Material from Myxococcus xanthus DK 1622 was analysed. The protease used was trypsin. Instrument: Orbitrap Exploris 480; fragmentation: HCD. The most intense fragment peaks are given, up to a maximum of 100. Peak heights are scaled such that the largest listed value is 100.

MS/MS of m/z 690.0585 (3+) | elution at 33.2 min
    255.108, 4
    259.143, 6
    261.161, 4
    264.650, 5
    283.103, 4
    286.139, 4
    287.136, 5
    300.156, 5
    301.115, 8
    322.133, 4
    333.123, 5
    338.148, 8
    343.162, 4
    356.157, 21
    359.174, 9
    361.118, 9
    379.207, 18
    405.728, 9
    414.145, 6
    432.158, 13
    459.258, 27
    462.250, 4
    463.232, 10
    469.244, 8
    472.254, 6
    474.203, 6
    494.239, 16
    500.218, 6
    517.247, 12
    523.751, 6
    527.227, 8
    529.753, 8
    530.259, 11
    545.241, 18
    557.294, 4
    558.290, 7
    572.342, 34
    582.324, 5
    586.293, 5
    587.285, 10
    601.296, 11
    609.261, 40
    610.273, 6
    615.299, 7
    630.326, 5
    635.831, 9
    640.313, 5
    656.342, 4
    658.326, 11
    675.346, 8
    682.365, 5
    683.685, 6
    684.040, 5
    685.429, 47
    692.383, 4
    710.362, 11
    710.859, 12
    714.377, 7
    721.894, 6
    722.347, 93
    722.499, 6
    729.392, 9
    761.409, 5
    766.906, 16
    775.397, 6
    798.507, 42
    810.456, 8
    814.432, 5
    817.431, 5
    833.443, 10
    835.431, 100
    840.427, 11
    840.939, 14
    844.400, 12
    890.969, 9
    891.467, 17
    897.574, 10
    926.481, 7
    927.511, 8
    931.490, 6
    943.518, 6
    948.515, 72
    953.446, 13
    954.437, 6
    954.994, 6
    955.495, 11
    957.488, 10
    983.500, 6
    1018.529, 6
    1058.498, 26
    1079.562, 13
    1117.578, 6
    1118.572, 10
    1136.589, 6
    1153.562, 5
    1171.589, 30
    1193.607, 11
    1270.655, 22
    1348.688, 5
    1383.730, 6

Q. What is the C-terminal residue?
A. Lysine, written K.

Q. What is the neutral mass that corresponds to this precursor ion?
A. By the relation M = (m/z − 1.00728) × 3, M is 2067.154 Da.

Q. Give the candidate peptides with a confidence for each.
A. TLNDLKEEDLVIILSQPK (99%)

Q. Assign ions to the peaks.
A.
343.162 → internal-LND
459.258 → y_4
463.232 → b_8-H2O 2+
529.753 → b_9 2+
557.294 → b_5
572.342 → y_5
586.293 → b_10 2+
635.831 → b_11 2+
684.040 → parent-H2O 3+
685.429 → y_6
692.383 → b_12 2+
798.507 → y_7
814.432 → b_7
897.574 → y_8
927.511 → y_16 2+
1058.498 → b_9
1153.562 → b_10-H2O
1171.589 → b_10
1270.655 → b_11
1383.730 → b_12

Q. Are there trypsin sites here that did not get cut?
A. Missed cleavages: 1; C-terminal to K6.

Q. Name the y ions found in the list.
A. y4, y5, y6, y7, y8 and y16.

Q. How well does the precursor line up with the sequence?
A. With a calculated m/z of 690.0561, the error comes to +3.5 ppm.